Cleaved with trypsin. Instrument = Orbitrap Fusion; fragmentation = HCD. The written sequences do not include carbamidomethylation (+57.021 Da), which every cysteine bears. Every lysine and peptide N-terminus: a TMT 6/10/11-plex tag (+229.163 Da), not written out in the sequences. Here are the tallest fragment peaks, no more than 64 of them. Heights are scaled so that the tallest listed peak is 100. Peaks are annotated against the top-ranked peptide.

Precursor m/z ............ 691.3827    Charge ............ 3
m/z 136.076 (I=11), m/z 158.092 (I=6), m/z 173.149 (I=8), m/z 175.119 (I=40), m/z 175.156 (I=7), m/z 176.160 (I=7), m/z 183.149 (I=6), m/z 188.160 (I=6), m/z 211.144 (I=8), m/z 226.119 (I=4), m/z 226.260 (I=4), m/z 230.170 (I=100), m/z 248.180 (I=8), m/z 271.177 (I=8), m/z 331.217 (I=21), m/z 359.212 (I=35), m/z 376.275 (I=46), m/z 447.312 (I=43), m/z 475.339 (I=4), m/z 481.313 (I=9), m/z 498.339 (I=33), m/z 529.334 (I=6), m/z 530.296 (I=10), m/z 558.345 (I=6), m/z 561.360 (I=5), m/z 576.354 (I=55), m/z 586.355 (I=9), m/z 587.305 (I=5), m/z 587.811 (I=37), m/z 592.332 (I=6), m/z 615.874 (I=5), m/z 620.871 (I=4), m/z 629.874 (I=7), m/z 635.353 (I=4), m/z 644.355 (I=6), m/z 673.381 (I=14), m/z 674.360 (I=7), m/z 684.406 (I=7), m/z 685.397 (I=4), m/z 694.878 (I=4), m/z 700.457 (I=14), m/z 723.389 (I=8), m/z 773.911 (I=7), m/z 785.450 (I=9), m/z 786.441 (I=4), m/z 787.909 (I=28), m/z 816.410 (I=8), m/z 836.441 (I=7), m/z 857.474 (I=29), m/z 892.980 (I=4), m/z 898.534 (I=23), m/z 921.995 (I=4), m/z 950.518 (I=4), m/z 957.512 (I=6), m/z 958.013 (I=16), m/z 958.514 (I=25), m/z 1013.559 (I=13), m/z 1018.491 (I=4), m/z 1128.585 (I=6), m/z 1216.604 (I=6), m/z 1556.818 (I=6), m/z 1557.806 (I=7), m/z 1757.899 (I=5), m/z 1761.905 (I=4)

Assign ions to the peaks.
175.119 y1 +R | 498.339 y4 +PLI | 684.406 y6 +GE | 785.450 y7 +T | 898.534 y8 +I | 1013.559 y9 +D | 1128.585 y10 +D | 857.474 y13^2 +PMK | 359.212 b1 +E | 587.305 b3 +PM | 530.296 b5^2 +KD | 587.811 b6^2 +D | 644.355 b7^2 +I | 694.878 b8^2 +T | 723.389 b9^2 +G | 787.909 b10^2 +E | 836.441 b11^2 +P | 892.980 b12^2 +L | 158.092 y1-NH3 | 271.177 y2-NH3 | 481.313 y4-NH3 | 635.353 b7-H2O^2 | 331.217 a1 | 183.149 internal PL-CO | 211.144 internal PL | 586.355 internal PMK | 816.410 internal PMKDD | 230.170 cleaved tag

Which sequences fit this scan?
EPMKDDITGEPLIR - 90%

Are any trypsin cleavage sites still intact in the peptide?
Total missed: 1 (after K4).